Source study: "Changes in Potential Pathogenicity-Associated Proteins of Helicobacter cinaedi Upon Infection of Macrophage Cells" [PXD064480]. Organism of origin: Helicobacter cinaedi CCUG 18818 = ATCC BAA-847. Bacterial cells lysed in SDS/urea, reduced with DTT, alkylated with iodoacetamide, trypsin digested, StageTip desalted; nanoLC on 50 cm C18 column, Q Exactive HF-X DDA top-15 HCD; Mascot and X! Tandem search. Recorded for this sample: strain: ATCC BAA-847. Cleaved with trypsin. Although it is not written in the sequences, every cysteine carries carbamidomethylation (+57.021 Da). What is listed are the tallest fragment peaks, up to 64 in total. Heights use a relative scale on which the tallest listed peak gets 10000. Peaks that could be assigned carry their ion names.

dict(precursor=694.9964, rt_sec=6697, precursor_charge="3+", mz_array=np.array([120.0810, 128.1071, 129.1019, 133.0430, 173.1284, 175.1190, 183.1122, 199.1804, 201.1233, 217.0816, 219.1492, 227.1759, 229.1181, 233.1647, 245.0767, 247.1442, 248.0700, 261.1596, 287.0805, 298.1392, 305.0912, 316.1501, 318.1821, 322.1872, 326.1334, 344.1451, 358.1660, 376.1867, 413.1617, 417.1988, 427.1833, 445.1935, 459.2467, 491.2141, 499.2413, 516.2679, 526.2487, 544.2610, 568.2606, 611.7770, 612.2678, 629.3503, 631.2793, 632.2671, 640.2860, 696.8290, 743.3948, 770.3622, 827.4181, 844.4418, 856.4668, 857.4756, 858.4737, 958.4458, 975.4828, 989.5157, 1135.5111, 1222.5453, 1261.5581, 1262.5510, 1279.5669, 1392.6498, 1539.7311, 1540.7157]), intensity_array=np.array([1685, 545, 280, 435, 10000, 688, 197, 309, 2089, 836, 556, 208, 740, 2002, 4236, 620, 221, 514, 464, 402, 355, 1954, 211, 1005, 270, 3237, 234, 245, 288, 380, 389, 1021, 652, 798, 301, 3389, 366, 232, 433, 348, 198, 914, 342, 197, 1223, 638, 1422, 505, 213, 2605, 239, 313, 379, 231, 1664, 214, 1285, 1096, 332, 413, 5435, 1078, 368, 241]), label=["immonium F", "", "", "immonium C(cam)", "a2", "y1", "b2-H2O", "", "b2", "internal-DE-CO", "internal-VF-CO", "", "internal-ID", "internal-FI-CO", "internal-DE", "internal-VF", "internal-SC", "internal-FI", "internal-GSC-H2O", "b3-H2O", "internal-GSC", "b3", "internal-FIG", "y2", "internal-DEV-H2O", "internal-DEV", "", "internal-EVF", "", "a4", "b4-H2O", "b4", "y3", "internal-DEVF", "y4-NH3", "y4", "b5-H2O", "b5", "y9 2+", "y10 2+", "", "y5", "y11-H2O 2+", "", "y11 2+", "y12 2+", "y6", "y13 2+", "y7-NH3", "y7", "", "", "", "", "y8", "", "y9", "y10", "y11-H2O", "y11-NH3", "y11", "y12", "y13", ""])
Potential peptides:
#1 SIDEVFIGSCMTNIGHFR | very strong
Mods: only the fixed ones
Molecular formula: C90H139N25O28S2
Precursor mass error: +0.5 ppm
Explained intensity: 94%
Bond coverage: 16 of 17
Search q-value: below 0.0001
Protein's organism: Helicobacter cinaedi